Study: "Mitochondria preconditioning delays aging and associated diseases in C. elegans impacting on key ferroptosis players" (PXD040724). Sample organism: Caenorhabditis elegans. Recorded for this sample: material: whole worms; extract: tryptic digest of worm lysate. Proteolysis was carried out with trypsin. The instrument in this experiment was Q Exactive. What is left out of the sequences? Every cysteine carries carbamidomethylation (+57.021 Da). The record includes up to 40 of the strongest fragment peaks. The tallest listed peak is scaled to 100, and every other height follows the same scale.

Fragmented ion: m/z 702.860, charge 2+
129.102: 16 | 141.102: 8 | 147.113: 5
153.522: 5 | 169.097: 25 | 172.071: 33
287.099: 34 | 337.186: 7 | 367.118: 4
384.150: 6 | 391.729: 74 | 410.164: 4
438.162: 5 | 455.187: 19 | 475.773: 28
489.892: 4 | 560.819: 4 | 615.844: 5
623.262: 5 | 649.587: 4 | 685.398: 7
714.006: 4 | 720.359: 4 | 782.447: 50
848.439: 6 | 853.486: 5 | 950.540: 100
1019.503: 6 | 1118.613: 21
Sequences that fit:
#1 NGDPAPAPPAAGTIR	90%
Mods: none | Elemental formula: C60H97N19O20 | Monoisotopic mass: 1403.7157 Da | Explained intensity: 80% | Bonds covered: 7 of 14 | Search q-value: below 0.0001 | Precursor neutral mass: 1403.705 Da | Stretches of unproven order: N1-G2, P9-R15
Assignments: 950.54: y10+; 391.73: y8++; 782.45: y8+; 287.10: b3+; 172.07: b2+; 475.77: y10++; 169.10: internal-PA; 455.19: b5+; 141.10: internal-PA-CO; 685.40: y7+; 337.19: internal-PAPA; 384.15: b4+; 853.49: y9+; 438.16: b5-NH3+